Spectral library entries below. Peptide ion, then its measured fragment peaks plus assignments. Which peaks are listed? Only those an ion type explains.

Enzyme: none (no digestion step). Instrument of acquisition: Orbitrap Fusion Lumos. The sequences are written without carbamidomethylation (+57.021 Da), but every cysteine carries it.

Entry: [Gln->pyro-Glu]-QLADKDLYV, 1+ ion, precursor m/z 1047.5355
654.307 = 100% (b6)
636.297 = 42% (b6-H2O)
767.390 = 25% (b7)
739.395 = 21% (a7)
244.128 = 16% (DK internal)
359.155 = 11% (DKD internal)
411.185 = 9% (b4)
136.075 = 7% (imm(Y))
430.192 = 7% (ADKD internal)
201.123 = 6% (DL-CO internal)
472.237 = 6% (DKDL internal)
539.280 = 5% (b5)
357.211 = 5% (KDL internal)
296.159 = 4% (b3)
229.117 = 4% (DL internal)
392.180 = 3% (DLY internal)
281.148 = 3% (y2)
187.071 = 3% (AD internal)
197.128 = 3% (a2)
637.355 = 2% (y5)
268.164 = 2% (a3)
Confidence: 99%

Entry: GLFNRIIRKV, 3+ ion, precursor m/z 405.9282
1045.658 = 100% (y8)
143.117 = 18% (a2)
898.590 = 14% (y7)
1028.632 = 11% (y8-NH3)
120.080 = 7% (imm(F))
881.564 = 4% (y7-NH3)
628.449 = 2% (y5)
118.086 = 2% (y1)
515.364 = 2% (y4)
579.874 = 2% (y9(2+))
171.112 = 2% (b2)
392.777 = 1% (y6(2+))
Confidence: 99%

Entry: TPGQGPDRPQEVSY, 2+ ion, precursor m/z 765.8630
1530.709 = 100% (precursor)
1163.536 = 54% (b11)
1262.609 = 52% (b12)
1147.533 = 41% (y10)
1429.663 = 34% (y13)
1332.612 = 25% (y12)
1349.638 = 24% (b13)
1090.512 = 16% (y9)
269.112 = 13% (y2)
1234.612 = 10% (a12)
384.187 = 9% (b4)
878.437 = 8% (y7)
1145.528 = 7% (b11-H2O)
809.382 = 6% (b8)
1331.619 = 6% (b13-H2O)
171.112 = 6% (a2)
1135.544 = 6% (a11)
1244.585 = 5% (b12-H2O)
1275.589 = 5% (y11)
199.107 = 5% (b2)
182.080 = 4% (y1)
722.332 = 4% (y6)
517.752 = 4% (b10(2+))
283.139 = 4% (PGQ internal)
1034.495 = 3% (b10)
706.824 = 3% (y13-NH3(2+))
441.207 = 3% (b5)
256.128 = 3% (b3)
136.075 = 3% (imm(Y))
1258.561 = 3% (y11-NH3)
666.815 = 2% (y12(2+))
1129.524 = 2% (y10-H2O)
653.287 = 2% (b7)
356.190 = 2% (a4)
368.181 = 2% (y3)
1146.515 = 2% (b11-NH3)
238.117 = 1% (b3-H2O)
186.086 = 1% (GQ internal)
187.107 = 1% (VS internal)
Confidence: 99%